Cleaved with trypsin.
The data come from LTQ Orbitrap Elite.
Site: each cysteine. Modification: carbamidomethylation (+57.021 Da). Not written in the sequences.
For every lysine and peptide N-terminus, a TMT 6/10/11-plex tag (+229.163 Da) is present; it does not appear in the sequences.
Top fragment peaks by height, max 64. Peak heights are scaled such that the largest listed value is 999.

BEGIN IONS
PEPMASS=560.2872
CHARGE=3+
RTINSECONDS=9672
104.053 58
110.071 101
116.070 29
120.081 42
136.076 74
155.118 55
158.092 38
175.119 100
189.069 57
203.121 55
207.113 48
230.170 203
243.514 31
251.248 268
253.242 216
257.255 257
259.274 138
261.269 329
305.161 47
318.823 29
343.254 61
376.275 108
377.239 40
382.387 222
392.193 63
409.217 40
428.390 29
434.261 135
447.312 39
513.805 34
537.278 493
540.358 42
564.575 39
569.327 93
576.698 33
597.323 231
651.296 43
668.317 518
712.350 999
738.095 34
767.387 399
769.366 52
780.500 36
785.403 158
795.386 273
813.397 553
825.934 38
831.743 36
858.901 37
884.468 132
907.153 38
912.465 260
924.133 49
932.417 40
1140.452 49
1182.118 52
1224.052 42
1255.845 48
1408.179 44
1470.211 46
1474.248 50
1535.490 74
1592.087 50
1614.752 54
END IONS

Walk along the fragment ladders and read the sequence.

Precursor (3+) at m/z 560.2872: neutral mass 1677.840 Da.

y ladder, starting at 19.018 for water plus a proton, read from the C-terminus:
y1 175.119: +156.101 = R
y3 409.217: +234.098 = a gap, perhaps A + Y, or F + S, or H + P
y? 537.278: +128.061 = a gap, perhaps Q, or A + G
y? 668.317: +131.039 = M
y? 767.387: +99.070 = V
Remainder from the last y ion to MH+: 911.46 = a gap, not read here

In the b series, reading runs from the N-terminus and begins at a proton (1.007):
b1 377.239: +376.232 = F with the terminal +229.16
b2 434.261: +57.022 = G
b3 597.323: +163.062 = Y
b4 712.350: +115.027 = D
b5 813.397: +101.047 = T
b6 912.465: +99.068 = V

Together the steps give FGYDTVVM(128.061 Da)(234.098 Da)R, with each open stretch written as its mass.

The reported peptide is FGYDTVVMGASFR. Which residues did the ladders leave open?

- GA: calculated 128.059, observed 128.061
- SF: calculated 234.100, observed 234.098
Its calculated mass is 1677.839 Da, and the precursor gives 1677.840.

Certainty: 0.99
Explained peaks: imm M = 104.053; imm F = 120.081; imm Y = 136.076; y1-NH3 = 158.092; y1 = 175.119; MG internal = 189.069; intact tag = 230.170; y2-NH3 = 305.161; b1 = 377.239; y3-NH3 = 392.193; y3 = 409.217; b2 = 434.261; y5 = 537.278; a3 = 569.327; b3 = 597.323; y6-NH3 = 651.296; y6 = 668.317; b4 = 712.350; y7 = 767.387; a5 = 785.403; b5-H2O = 795.386; b5 = 813.397; a6 = 884.468; b6 = 912.465